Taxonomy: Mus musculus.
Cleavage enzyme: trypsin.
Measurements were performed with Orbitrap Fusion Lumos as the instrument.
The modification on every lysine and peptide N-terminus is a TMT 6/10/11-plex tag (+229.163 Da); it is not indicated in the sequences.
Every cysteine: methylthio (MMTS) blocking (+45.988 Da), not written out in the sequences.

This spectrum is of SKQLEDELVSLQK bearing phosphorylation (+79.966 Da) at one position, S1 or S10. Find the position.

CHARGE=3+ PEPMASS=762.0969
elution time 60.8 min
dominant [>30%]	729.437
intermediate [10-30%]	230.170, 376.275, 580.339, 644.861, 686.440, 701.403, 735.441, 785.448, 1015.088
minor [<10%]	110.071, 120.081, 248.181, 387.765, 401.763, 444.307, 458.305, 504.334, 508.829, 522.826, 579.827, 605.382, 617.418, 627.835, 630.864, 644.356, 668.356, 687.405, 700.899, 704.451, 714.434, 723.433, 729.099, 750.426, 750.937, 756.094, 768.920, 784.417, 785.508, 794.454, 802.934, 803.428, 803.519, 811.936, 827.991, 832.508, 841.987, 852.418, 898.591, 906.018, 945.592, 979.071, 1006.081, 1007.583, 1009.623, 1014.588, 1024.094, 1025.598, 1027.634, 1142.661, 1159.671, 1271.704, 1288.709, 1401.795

The answer is S10, corresponding to SKQLEDELVS(+79.97)LQK. Ion evidence (b6^2 at 580.339, b7^2 at 644.861 and b8^2 at 701.403) fits S10, not S1.

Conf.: 99%
Assignments: 230.170 tag ion; 376.275 y1; 401.763 b3^2; 458.305 b4^2; 504.334 y2; 522.826 b5^2; 580.339 b6^2; 617.418 y3; 644.861 b7^2; 686.440 y4-98; 701.403 b8^2; 729.437 parent-98^3; 750.937 b9^2; 756.094 parent-18^3; 784.417 y4; 785.448 b10-98^2; 785.508 y5-98; 841.987 b11-98^2; 906.018 b12-98^2; 1159.671 b6; 1288.709 b7; 1401.795 b8